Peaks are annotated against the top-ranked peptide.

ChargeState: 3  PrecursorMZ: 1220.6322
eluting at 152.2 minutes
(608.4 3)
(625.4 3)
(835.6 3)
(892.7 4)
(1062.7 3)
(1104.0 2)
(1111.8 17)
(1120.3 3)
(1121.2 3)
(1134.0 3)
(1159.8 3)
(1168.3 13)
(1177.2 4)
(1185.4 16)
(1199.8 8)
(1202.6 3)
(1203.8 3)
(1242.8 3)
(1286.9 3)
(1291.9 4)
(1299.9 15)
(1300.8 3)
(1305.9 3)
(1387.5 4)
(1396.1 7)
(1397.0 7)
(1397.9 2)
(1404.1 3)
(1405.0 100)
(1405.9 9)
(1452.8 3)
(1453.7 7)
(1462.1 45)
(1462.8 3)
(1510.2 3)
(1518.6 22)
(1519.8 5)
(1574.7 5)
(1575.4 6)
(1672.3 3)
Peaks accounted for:
b5-NH3: 608.4
b5: 625.4
b7-NH3: 835.6
y8: 892.7
b9: 1062.7
y20²⁺: 1111.8
b10-NH3: 1159.8
y21²⁺: 1185.4
y22²⁺: 1242.8
b11: 1291.9
y23²⁺: 1299.9
y12: 1305.9
y25²⁺: 1405.0
y26²⁺: 1462.1
y27²⁺: 1518.6
Possible identities:
* FSNYLLNPINDFPELFTDTLVNSISANK[Label:13C(6)15N(2)]DITK[Label:13C(6)15N(2)], probability 0.90
Modifications: a heavy SILAC label on K28 and a heavy SILAC label on K32; Precursor mass error: +0.2 ppm; Intensity explained: 68%; Bond coverage: 9 of 31; Species: Staphylococcus aureus; Observed mass: 3658.875 Da; Residues the ladder does not order: F1-L5, P8-I9, P13-L20, V21-I24, S25-K32

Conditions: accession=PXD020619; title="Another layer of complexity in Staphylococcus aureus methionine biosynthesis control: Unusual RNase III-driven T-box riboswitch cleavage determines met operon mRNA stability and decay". The sample was prepared from Staphylococcus aureus subsp. aureus str. Newman. Protease for the digest: trypsin. The spectra were recorded with CID fragmentation. Expect fragment mass errors of up to 0.5 m/z.